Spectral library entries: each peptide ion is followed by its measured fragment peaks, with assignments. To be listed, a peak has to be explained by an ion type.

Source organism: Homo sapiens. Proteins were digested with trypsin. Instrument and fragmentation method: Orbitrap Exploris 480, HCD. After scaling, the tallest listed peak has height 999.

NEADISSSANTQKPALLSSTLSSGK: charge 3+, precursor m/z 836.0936
<p m="129.102" h="410"/> = y1-H2O
<p m="141.102" h="141"/> = internal PA-CO
<p m="147.113" h="171"/> = y1
<p m="169.097" h="138"/> = internal PA
<p m="173.128" h="158"/> = internal IS-CO
<p m="201.123" h="175"/> = internal IS
<p m="204.135" h="101"/> = y2
<p m="216.098" h="675"/> = a2
<p m="226.082" h="263"/> = b2-H2O
<p m="244.093" h="999"/> = b2
<p m="291.166" h="132"/> = y3
<p m="298.104" h="137"/> = b3-NH3
<p m="315.130" h="305"/> = b3
<p m="378.200" h="223"/> = y4
<p m="413.130" h="132"/> = b4-NH3
<p m="430.157" h="489"/> = b4
<p m="491.280" h="101"/> = y5
<p m="679.361" h="117"/> = y7
<p m="766.390" h="297"/> = y8
<p m="851.963" h="103"/> = y17^2+
<p m="879.468" h="139"/> = y9
<p m="895.487" h="165"/> = y18^2+
<p m="939.001" h="222"/> = y19^2+
<p m="974.008" h="130"/> = y20-NH3^2+
<p m="982.515" h="671"/> = y20^2+
<p m="992.547" h="104"/> = y10
<p m="1039.067" h="266"/> = y21^2+
<p m="1096.583" h="271"/> = y22^2+
<p m="1132.098" h="316"/> = y23^2+
<p m="1160.652" h="984"/> = y12
<p m="1288.738" h="175"/> = y13
P(correct): 0.99

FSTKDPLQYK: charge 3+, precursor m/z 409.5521
<p m="120.081" h="999"/> = immonium F
<p m="129.102" h="413"/> = y1-H2O
<p m="130.087" h="79"/> = y1-NH3
<p m="136.075" h="310"/> = immonium Y
<p m="147.113" h="109"/> = y1
<p m="207.113" h="67"/> = a2
<p m="235.110" h="26"/> = b2
<p m="310.175" h="56"/> = y2
<p m="338.669" h="27"/> = b6^2+
<p m="339.202" h="45"/> = internal PLQ
<p m="420.226" h="55"/> = y3-H2O
<p m="421.209" h="69"/> = y3-NH3
<p m="432.209" h="65"/> = internal STKD
<p m="438.233" h="52"/> = y3
<p m="446.244" h="26"/> = y7^2+
<p m="551.316" h="25"/> = y4
<p m="648.374" h="144"/> = y5
<p m="763.397" h="78"/> = y6
P(correct): 0.99